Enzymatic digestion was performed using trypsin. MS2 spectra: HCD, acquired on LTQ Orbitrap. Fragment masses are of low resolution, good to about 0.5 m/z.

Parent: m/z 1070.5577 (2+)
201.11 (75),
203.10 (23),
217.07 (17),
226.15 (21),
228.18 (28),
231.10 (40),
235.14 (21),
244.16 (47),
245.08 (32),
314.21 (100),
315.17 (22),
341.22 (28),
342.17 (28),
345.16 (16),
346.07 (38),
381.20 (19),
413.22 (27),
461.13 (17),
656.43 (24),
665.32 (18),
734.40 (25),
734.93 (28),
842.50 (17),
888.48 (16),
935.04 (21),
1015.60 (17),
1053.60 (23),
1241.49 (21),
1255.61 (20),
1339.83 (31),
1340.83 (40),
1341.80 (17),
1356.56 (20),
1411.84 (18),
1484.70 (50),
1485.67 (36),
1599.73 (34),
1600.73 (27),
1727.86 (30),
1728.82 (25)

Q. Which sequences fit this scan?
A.
* SILVKDTQAMKEMHFHPK (0.99)

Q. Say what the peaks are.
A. 201.11 b(2), 226.15 y(2)-H2O, 244.16 y(2), 314.21 b(3), 381.20 y(3), 413.22 b(4), 656.43 b(6), 665.32 y(5), 1053.60 y(8), 1255.61 y(10), 1484.70 y(12), 1485.67 y(12) M+1, 1599.73 y(13), 1600.73 y(13) M+1, 1727.86 y(14), 1728.82 y(14) M+1

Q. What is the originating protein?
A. Pyruvate carboxylase, mitochondrial (PC, P11498), residues 1086 to 1103.

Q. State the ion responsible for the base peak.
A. Ion b(3) is the peak at m/z 314.21: the first 3 residues (SIL), charge 1+.

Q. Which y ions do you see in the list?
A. y2, y3, y5, y8, y10, y12, y13 and y14.